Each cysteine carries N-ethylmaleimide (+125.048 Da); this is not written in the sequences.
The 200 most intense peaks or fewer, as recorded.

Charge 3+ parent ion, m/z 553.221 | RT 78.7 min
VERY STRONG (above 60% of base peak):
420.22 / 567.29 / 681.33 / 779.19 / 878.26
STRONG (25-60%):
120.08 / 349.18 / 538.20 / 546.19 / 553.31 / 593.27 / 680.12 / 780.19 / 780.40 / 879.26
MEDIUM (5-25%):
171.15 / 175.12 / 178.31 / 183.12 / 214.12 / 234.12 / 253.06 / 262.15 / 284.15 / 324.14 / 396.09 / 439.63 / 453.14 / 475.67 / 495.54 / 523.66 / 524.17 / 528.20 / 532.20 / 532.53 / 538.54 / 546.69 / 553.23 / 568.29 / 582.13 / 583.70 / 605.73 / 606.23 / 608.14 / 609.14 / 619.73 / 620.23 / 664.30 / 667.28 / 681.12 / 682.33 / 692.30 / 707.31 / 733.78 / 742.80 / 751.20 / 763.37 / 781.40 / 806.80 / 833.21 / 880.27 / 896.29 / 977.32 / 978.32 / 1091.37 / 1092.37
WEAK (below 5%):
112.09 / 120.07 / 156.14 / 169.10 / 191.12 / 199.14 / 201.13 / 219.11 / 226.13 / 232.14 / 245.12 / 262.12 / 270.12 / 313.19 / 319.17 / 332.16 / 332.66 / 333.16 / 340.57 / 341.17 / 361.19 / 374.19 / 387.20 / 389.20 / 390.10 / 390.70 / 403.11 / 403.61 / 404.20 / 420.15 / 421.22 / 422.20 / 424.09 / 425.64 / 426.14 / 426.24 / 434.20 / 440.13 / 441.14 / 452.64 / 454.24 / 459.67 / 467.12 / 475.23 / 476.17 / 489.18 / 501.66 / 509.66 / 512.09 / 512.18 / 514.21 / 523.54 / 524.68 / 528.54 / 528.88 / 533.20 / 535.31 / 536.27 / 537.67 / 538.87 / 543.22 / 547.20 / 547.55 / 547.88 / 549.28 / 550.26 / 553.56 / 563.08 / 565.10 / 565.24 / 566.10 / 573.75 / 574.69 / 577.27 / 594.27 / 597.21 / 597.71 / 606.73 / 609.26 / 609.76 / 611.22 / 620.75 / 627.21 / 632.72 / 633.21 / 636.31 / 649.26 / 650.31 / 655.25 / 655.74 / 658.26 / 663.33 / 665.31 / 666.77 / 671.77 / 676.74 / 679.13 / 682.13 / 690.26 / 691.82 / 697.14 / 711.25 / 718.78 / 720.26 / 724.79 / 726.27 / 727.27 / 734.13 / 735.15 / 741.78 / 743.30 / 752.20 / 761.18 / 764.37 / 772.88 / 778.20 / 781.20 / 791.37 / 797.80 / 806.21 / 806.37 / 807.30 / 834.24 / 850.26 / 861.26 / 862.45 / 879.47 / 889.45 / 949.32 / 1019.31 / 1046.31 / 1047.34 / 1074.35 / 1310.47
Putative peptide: CPDADVVVNFASSR, carrying an iron(III) ion in place of three protons (+52.911 Da) at an undetermined site (good)
Peak assignments: y(1) = 175.12, y(2) = 262.15, y(3) = 349.18, y(4) = 420.22, y(5) = 567.29, y(5)++ = 284.15, y(6) = 681.33, y(6)++ = 341.17, y(7) = 780.40, y(7)++ = 390.70, y(8) = 879.47, y(10)++ = 573.75, y(11)++ = 609.26, y(12)++ = 666.77, b(3) = 441.14, b(4) = 512.18, b(5) = 680.12, b(6) = 779.19, b(7) = 878.26, b(8) = 977.32, b(9) = 1091.37, y(2)-NH3 = 245.12, y(3)-NH3 = 332.16, y(5)-H2O = 549.28, y(5)-NH3 = 550.26, y(6)-NH3 = 664.30, y(7)-NH3 = 763.37, y(8)-NH3 = 862.45, y(12)-NH3++ = 658.26, b(6)-H2O = 761.18, a(6) = 751.20, a(7) = 850.26, prec-NH3+++ = 547.55, int VV-CO = 171.15, int FA-CO = 191.12, int VV = 199.14, int VN = 214.12, int FA = 219.11, int NF-CO = 234.12, int NF = 262.12, int VVN = 313.19, int NFA = 333.16, int VNF = 361.19, Imm-R-NH3 = 112.09, Imm-F = 120.08, y(4) 13C = 421.22, prec-NH3+++ 13C = 547.88, y(5) 13C = 568.29, y(11)++ 13C = 609.76, y(6)-NH3 13C = 665.31, y(12)++ 13C = 667.28, b(5) 13C = 681.12, b(5) 13C2 = 682.13, y(6) 13C = 682.33, a(6) 13C = 752.20, y(7)-NH3 13C = 764.37, b(6) 13C = 780.19, b(6) 13C2 = 781.20, y(7) 13C = 781.40, b(7) 13C = 879.26, b(7) 13C2 = 880.27, b(8) 13C = 978.32, b(9) 13C = 1092.37

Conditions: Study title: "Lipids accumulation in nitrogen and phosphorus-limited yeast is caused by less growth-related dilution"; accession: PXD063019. The study covers Yarrowia lipolytica and Rhodotorula toruloides. Sample details: strain: IFO0880; material: cells; method: label-free data-dependent acquisition, Orbitrap Fusion Lumos. The peptides come from proteins digested with trypsin. Spectra were acquired by HCD fragmentation.